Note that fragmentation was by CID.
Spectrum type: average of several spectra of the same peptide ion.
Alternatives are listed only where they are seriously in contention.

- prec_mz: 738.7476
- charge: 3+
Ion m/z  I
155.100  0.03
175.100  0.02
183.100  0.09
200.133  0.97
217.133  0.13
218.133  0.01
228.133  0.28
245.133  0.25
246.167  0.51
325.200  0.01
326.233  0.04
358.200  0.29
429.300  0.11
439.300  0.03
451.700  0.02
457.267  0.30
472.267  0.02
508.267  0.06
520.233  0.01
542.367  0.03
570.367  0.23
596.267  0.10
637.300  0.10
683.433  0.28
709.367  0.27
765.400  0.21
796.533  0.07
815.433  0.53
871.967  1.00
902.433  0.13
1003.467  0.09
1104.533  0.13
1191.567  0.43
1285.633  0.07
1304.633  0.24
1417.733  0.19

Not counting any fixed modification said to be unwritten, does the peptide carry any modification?
Negative.

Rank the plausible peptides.
NIPFLVILISTTHKEFDAR
Confidence: 0.99
Other candidates: none found

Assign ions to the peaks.
a2+ 200.133, b2+ 228.133, b3+ 325.200, b4+ 472.267, y4+ 508.267, int(KEFD) 520.233, int(PFLVI) 570.367, y10++ 596.267, y5+ 637.300, y12++ 709.367, y6+ 765.400, y14++ 815.433, y15++ 871.967, y7+ 902.433, y8+ 1003.467, y9+ 1104.533, y10+ 1191.567, y11+ 1304.633, y12+ 1417.733

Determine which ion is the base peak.
m/z 871.967 is assigned as y15++, that is, the last 15 residues (LVILISTTHKEFDAR), charge 2+.